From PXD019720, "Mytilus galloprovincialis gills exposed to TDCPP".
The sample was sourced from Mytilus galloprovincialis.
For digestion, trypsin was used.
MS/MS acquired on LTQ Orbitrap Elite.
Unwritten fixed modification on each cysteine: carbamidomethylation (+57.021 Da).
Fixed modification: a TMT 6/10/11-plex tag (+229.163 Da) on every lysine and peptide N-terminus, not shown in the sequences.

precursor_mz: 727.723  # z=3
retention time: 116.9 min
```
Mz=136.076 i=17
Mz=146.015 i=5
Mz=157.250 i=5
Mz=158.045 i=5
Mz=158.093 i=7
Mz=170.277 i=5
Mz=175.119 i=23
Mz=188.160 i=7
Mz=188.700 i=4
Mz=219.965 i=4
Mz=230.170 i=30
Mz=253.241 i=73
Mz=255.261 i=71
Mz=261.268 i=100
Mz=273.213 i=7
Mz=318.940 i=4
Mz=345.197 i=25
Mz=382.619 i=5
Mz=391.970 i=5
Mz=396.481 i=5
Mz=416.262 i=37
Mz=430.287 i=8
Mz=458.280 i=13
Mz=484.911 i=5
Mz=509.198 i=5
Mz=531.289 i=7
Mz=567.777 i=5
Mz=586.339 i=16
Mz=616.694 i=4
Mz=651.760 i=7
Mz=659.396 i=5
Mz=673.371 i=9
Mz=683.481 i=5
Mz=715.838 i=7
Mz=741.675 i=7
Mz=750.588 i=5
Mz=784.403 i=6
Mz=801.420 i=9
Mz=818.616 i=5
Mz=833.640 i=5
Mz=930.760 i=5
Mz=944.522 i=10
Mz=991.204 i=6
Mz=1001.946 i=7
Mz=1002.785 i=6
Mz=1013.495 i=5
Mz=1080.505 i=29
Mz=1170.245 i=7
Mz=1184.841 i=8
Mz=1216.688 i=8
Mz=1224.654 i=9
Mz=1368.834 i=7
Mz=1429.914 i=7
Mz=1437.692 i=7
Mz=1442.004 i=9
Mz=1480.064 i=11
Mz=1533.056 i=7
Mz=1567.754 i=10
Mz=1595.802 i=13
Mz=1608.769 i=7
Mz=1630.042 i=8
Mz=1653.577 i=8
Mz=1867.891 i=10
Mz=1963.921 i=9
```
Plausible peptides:
- DIQSEYDNKVDQLR, very high
PTMs: only the fixed ones
Monoisotopic mass: 2180.1479 Da
Peak assignments: y3 = 416.262, tag ion = 230.170, b7 = 1080.505, b1 = 345.197, y1 = 175.119, imm(Y) = 136.076, b3 = 586.339, b2 = 458.280, b4 = 673.371, a2 = 430.287, y8 = 1216.688, y4 = 531.289, y1-NH3 = 158.093, b5-H2O = 784.403